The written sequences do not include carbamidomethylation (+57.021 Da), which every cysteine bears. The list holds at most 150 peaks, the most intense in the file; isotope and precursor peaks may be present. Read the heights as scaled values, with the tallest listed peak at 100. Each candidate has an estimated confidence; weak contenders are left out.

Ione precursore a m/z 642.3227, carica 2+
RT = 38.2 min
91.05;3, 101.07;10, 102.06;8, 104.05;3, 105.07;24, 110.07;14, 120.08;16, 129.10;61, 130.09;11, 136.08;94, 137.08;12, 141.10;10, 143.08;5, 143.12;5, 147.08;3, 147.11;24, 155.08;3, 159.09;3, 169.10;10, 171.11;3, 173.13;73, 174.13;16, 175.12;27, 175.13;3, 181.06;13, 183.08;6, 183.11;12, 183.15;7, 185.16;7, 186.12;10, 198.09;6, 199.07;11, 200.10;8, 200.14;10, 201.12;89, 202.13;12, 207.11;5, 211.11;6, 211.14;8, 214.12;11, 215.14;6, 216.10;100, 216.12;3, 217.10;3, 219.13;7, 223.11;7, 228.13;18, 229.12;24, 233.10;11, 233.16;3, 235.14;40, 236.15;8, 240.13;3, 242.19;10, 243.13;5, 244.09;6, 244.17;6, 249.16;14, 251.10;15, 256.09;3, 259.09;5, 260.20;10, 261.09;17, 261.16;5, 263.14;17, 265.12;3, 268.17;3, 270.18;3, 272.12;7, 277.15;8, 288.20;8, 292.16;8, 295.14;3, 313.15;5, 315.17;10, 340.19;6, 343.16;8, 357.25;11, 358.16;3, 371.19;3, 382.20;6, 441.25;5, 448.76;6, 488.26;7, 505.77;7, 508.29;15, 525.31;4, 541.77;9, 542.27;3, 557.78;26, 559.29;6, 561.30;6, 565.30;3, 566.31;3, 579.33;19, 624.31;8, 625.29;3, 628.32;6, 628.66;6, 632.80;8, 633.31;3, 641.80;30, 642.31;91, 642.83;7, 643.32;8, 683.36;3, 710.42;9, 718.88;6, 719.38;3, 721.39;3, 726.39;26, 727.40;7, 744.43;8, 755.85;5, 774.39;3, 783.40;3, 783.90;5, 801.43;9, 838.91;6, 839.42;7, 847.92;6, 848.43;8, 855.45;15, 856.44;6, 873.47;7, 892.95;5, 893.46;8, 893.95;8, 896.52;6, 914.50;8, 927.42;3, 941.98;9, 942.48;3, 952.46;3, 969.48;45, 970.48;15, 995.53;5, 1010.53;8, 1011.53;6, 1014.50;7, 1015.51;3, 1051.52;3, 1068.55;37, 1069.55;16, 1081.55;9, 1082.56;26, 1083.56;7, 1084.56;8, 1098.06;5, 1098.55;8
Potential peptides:
  SQVNEFAGYIR (confident, 99%)
Chemical formula: C57H86N16O18
Calculated monoisotopic mass: 1282.6306 Da
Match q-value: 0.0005
Protein's organism: Psylliodes chrysocephalus
Order not fixed by the main ion series: S1-Q2, G8-Y9
Marked peaks:
216.10 → b2
136.08 → imm. Y
969.48 → y8
1068.55 → y9
175.12 → y1
726.39 → y6
579.33 → y5
1069.55 → y9 13C
120.08 → imm. F
855.45 → y7
970.48 → y8 13C
508.29 → y4
137.08 → imm. Y 13C
199.07 → b2-NH3
315.17 → b3
101.07 → imm. Q
288.20 → y2
102.06 → imm. E
343.16 → int(VNE)
727.40 → y6 13C
198.09 → b2-H2O
1051.52 → y9-NH3
217.10 → b2 13C
952.46 → y8-NH3

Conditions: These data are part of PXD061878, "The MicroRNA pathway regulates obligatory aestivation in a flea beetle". The analysed material came from Psylliodes chrysocephalus. Sample conditions: material: whole body, adult females (pool of 4). The digestion used trypsin. Peptides were fragmented with HCD and the spectra were recorded on Q Exactive.